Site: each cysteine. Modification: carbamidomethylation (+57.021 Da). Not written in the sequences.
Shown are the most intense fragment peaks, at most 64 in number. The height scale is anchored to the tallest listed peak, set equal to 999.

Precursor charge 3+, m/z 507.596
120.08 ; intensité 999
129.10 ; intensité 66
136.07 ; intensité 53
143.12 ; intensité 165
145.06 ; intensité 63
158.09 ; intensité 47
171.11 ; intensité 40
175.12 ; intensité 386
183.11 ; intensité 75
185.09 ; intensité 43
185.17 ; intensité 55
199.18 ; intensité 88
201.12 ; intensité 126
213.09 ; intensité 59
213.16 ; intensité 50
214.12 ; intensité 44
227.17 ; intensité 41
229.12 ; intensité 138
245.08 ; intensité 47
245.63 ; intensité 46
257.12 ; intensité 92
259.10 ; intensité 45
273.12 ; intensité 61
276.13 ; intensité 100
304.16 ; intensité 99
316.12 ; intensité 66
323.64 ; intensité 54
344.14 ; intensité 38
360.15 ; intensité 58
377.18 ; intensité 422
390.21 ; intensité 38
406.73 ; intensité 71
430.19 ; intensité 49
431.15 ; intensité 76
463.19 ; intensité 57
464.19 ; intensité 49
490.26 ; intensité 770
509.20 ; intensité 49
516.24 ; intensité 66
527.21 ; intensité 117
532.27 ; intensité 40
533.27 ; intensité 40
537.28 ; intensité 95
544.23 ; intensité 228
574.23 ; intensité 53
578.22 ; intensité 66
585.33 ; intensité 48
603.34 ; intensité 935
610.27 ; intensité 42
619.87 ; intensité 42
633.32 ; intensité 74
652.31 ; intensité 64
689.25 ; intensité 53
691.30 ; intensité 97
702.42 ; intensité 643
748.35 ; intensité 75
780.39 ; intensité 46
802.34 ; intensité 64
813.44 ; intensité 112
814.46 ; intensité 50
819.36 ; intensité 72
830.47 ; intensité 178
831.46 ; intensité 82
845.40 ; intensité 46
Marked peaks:
| m/z | ion |
|---|---|
| 175.12 | y(1) +R |
| 377.18 | y(3) +SD |
| 490.26 | y(4) +L |
| 245.63 | y(4)++ |
| 603.34 | y(5) +L |
| 702.42 | y(6) +V |
| 830.47 | y(7) +Q |
| 229.12 | b(2) +ID |
| 544.23 | b(6) |
| 691.30 | b(7) +F |
| 819.36 | b(8) +Q |
| 158.09 | y(1)-NH3 |
| 273.12 | y(2)-NH3 |
| 360.15 | y(3)-NH3 |
| 585.33 | y(5)-H2O |
| 813.44 | y(7)-NH3 |
| 406.73 | y(7)-H2O++ |
| 527.21 | b(6)-NH3 |
| 802.34 | b(8)-NH3 |
| 201.12 | a(2) |
| 516.24 | a(6) |
| 145.06 | internal-GS |
| 185.17 | internal-VL-CO |
| 199.18 | internal-LL-CO |
| 213.16 | internal-VL |
| 227.17 | internal-LL |
| 259.10 | internal-SGN |
| 276.13 | internal-FQ |
| 316.12 | internal-GSGN |
| 120.08 | Imm-F |
Possible sequences:
1. IDGSGNFQVLLSDR (0.99)
Molecular formula: C65H105N19O23 | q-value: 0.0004 | Protein's organism: Homo sapiens

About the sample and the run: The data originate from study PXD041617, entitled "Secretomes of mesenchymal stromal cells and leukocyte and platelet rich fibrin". Species sampled: Homo sapiens. Experimental condition: material: L-PRF conditioned medium; extract: conditioned medium, 3 kDa ultrafiltration. Digestion of the proteins employed trypsin. Precursors were fragmented using HCD; instrument: LTQ Orbitrap Elite.